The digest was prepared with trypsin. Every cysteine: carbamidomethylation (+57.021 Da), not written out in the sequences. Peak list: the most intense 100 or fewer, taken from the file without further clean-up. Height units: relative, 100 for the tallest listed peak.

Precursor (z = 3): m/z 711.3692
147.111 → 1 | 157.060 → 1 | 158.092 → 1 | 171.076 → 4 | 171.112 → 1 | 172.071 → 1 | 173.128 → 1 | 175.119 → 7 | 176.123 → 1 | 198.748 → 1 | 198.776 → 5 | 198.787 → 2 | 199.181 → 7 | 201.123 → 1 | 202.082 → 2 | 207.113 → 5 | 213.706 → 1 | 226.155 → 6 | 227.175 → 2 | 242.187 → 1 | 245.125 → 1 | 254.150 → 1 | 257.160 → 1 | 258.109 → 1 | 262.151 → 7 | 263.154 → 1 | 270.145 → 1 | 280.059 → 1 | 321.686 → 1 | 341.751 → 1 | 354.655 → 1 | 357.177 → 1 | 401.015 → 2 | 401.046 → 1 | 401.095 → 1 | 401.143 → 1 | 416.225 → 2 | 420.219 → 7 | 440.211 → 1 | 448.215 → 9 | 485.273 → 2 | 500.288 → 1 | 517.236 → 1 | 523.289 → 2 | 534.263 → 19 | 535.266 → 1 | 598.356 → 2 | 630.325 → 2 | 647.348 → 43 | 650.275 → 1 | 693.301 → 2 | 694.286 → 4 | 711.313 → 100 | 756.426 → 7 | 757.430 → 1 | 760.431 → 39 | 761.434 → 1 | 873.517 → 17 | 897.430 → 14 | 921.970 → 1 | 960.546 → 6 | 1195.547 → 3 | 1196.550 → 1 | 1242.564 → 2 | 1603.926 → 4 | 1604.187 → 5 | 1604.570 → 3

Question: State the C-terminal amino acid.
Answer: R (arginine).

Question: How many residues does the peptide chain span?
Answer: 20 amino acid residues.

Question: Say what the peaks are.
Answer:
175.119: y1+ +R
262.151: y2+ +S
420.219: y4+ +SA
534.263: y5+ +N
647.348: y6+ +I
760.431: y7+ +I
873.517: y8+ +L
960.546: y9+ +S
242.187: b2+ +LK
598.356: b5+ +QEV
158.092: y1-NH3+
245.125: y2-NH3+
517.236: y5-NH3+
630.325: y6-NH3+
897.430: b8-NH3+
1242.564: b12-NH3+
172.071: int(GN)
173.128: int(SL-CO)
199.181: int(LI-CO)
201.123: int(SL)
202.082: int(SN)
227.175: int(LI)
257.160: int(KQ)
258.109: int(QE)
357.177: int(QEV)
401.143: int(NDGN)
485.273: int(KQEV)
176.123: y1+ M+1
263.154: y2+ M+1
535.266: y5+ M+1
761.434: y7+ M+1

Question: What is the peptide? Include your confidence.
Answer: LKQEVSNDGNSSLIINSASR 0.99

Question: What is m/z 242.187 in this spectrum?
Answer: The m/z 242.187 peak is b2+, meaning the first 2 residues (LK), charge 1+.

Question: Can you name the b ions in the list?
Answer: b2 and b5.